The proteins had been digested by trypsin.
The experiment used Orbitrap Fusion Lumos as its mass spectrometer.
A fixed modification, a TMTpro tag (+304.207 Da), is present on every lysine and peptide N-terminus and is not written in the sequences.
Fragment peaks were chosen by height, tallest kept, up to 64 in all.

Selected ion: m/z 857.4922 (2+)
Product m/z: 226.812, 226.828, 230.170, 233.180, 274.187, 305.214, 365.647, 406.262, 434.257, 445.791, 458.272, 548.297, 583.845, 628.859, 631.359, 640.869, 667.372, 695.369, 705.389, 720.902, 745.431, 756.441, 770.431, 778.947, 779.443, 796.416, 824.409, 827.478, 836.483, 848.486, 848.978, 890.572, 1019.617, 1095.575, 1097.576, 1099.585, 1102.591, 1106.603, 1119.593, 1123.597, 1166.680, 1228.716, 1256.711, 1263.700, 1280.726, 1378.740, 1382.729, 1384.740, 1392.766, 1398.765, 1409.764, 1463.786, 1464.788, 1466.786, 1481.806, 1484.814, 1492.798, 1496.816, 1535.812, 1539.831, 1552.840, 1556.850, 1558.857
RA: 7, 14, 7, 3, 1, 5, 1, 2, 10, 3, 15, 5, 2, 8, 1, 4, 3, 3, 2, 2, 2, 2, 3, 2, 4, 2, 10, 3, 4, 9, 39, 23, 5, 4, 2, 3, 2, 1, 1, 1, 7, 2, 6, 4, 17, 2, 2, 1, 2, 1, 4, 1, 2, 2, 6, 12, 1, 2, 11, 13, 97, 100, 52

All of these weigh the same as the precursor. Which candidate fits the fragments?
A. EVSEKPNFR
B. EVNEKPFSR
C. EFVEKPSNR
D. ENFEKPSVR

It's D: ENFEKPSVR.

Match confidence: 0.99
Peak labels:
mz,ion
274.187,y2 +VR
458.272,y4 +PS
890.572,y5 +K
445.791,y5++
1019.617,y6 +E
1166.680,y7 +F
583.845,y7++
1280.726,y8 +N
640.869,y8++
434.257,b1 +E
548.297,b2 +N
695.369,b3 +F
824.409,b4 +E
1256.711,b5 +K
628.859,b5++
720.902,b7++ +PS
770.431,b8++ +V
1263.700,y8-NH3
406.262,a1
667.372,a3
796.416,a4
1228.716,a5
848.486,precursor-H2O++
848.978,precursor-NH3++
305.214,whole tag